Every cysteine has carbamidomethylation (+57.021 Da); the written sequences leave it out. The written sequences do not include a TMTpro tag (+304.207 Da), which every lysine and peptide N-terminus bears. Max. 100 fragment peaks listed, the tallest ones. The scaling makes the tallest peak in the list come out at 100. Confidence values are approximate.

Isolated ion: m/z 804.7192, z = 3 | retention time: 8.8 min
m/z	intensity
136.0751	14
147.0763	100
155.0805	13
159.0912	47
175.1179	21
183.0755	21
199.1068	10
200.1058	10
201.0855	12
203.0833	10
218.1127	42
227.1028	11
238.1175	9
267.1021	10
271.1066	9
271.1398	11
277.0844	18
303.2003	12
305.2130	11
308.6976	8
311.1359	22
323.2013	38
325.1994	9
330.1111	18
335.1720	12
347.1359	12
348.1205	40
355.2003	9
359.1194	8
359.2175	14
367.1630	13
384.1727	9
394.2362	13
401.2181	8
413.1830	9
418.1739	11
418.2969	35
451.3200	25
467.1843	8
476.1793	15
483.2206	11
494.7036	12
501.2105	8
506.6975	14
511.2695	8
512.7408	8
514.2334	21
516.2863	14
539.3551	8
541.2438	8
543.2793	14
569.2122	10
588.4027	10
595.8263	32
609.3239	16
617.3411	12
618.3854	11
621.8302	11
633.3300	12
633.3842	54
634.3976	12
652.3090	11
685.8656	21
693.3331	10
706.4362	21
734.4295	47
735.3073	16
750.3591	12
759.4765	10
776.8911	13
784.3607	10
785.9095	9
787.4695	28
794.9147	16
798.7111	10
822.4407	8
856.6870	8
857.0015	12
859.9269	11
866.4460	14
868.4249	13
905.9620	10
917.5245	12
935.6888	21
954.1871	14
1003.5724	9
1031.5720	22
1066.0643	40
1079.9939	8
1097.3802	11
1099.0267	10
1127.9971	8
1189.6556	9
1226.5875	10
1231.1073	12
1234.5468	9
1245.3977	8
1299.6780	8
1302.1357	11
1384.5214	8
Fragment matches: 147.0763 [y1 +Q]; 218.1127 [y2 +A]; 418.2969 [b1 +I]; 633.3842 [b3 +SQ]; 734.4295 [b4 +T]; 1031.5720 [b7 +APE]; 201.0855 [y2-NH3]; 347.1359 [y3-H2O]; 348.1205 [y3-NH3]; 476.1793 [y4-NH3]; 787.4695 [b5-H2O]; 706.4362 [a4]; 1003.5724 [a7]; 798.7111 [precursor-H2O^3]; 271.1398 [int. AQA]; 413.1830 [int. PEW]; 418.1739 [int. AQM(+15.99)A]; 159.0912 [imm. W]; 305.2130 [intact tag]
Possible identities:
1) ISQTAPEWTAQAMEAQM(+15.99)AQ (80%)
2) ISQTAPEWTAQAM(+15.99)EAQMAQ (5%)
The doubt is over which residue is modified.
Source protein: COP9 signalosome complex subunit 4 (COPS4, Q9BT78); Taxon: Homo sapiens; Precursor neutral mass: 2411.136 Da

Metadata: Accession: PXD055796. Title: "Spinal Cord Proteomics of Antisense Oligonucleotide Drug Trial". Taxon: Homo sapiens. Sample details: run type: fraction series; material: spinal cord tissue; extract: high-pH reversed-phase peptide fraction; fraction: 60. Peptides were produced with trypsin as the protease. Mass spectrometer: Orbitrap Astral. Fragmentation method: HCD.